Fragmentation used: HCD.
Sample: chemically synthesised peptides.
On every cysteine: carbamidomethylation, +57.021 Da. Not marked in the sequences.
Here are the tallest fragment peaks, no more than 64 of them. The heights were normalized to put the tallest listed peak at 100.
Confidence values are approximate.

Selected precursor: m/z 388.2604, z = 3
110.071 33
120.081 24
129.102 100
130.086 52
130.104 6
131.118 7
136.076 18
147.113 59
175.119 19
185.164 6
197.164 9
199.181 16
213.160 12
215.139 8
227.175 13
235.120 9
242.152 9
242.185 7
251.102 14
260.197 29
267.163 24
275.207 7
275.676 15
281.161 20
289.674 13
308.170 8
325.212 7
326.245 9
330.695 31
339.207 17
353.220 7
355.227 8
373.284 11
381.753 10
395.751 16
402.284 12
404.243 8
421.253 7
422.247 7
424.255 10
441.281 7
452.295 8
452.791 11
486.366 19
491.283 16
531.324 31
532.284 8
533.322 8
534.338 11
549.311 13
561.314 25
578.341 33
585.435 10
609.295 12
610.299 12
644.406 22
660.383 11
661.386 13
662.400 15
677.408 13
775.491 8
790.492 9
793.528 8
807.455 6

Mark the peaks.
147.113,y1
260.197,y2
373.284,y3
486.366,y4
585.435,y5
793.528,y7
242.185,b2
441.281,b4
578.341,b5
289.674,b5^2
677.408,b6
339.207,b6^2
790.492,b7
395.751,b7^2
452.295,b8^2
129.102,y1-H2O
130.086,y1-NH3
452.791,y8-NH3^2
353.220,b3-NH3
424.255,b4-NH3
561.314,b5-NH3
281.161,b5-NH3^2
660.383,b6-NH3
330.695,b6-NH3^2
185.164,VL-CO internal
199.181,LL-CO internal
213.160,VL internal
227.175,LL internal
242.152,LQ internal
308.170,AHV internal
326.245,VLL internal
421.253,AHVL internal
110.071,imm. H
130.104,y1-H2O M+1

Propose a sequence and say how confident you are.
KLQAHVLLIK
Assignment confidence: 0.99